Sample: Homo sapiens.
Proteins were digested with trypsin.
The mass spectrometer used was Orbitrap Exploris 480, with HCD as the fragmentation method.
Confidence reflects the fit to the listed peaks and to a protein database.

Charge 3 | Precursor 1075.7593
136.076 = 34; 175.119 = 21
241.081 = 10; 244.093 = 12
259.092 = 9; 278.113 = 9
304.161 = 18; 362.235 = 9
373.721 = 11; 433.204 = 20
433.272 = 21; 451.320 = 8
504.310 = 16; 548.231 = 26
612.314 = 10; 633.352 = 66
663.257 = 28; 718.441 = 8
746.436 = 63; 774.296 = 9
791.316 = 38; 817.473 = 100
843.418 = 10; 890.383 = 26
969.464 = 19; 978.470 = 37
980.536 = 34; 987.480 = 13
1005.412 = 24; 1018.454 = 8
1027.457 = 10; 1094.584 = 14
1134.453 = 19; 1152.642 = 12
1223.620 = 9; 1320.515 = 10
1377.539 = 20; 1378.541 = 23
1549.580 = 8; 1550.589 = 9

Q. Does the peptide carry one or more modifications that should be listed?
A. Affirmative: a TMTpro tag on the N-terminus and phosphorylation on Y6.

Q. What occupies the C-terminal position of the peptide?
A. Arginine (R).

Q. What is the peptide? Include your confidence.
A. (+304.21)-QAELAY(+79.97)NEEEDGDGGEEDVQDDEER (high, 90%)

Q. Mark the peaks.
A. y1 at 175.119; y2 at 304.161; y3 at 433.204; y4 at 548.231; y5 at 663.257; y6 at 791.316; y7 at 890.383; y8 at 1005.412; y9 at 1134.453; y11 at 1320.515; y12 at 1377.539; y14 at 1549.580; b1 at 433.272; b2 at 504.310; b3 at 633.352; b4 at 746.436; b5 at 817.473; y6-17 at 774.296; a4 at 718.441; internal-EE-18 at 241.081; internal-NE at 244.093; internal-EE at 259.092; Imm-Y at 136.076; y12 iso1 at 1378.541; y14 iso1 at 1550.589

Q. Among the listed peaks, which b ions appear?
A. b1, b2, b3, b4 and b5.

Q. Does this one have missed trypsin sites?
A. There are none.